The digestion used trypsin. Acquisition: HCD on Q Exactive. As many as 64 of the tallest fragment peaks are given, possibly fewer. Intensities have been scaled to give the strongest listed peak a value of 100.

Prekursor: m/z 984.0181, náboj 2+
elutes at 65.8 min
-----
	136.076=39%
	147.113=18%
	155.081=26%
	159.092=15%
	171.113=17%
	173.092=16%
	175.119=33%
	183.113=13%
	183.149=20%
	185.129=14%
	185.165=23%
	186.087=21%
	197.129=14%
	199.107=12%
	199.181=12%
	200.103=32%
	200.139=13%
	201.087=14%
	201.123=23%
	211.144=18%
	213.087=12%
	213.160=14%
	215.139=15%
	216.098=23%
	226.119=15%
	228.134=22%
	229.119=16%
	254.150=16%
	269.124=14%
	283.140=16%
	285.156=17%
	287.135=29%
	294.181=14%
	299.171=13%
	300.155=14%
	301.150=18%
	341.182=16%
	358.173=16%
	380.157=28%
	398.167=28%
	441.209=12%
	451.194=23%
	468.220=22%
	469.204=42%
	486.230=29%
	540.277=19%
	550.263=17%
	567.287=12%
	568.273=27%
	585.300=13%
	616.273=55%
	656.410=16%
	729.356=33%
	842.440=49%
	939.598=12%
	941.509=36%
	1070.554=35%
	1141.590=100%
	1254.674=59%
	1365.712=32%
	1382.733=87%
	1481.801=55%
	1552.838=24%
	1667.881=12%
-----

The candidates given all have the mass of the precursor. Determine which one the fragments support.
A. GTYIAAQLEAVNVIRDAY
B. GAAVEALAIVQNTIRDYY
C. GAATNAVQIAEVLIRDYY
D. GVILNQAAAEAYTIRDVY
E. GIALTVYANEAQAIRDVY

GAATNAVQIAEVLIRDYY, choice C.

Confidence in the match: 0.99
Assigned peaks:
136.076  Y immonium
155.081  internal AT-H2O
171.113  internal AV
173.092  internal AT
185.129  internal IA
185.165  internal VL-CO
186.087  internal NA
200.103  b3
200.139  internal VQ-CO
201.087  internal AE
201.123  internal EV-CO
213.160  internal VL
216.098  internal TN
228.134  internal VQ
229.119  internal EV
269.124  internal ATN-H2O
283.140  b4-H2O
285.156  internal NAV
287.135  internal ATN
299.171  internal AVQ
300.155  internal AEV
301.150  b4
358.173  internal AATN
398.167  b5-NH3
468.220  b6-H2O
469.204  b6-NH3
486.230  b6
567.287  b7-H2O
568.273  b7-NH3
585.300  b7
616.273  y4
729.356  y5
842.440  y6
941.509  y7
1070.554  y8
1141.590  y9
1254.674  y10
1365.712  y11-NH3
1382.733  y11
1481.801  y12
1552.838  y13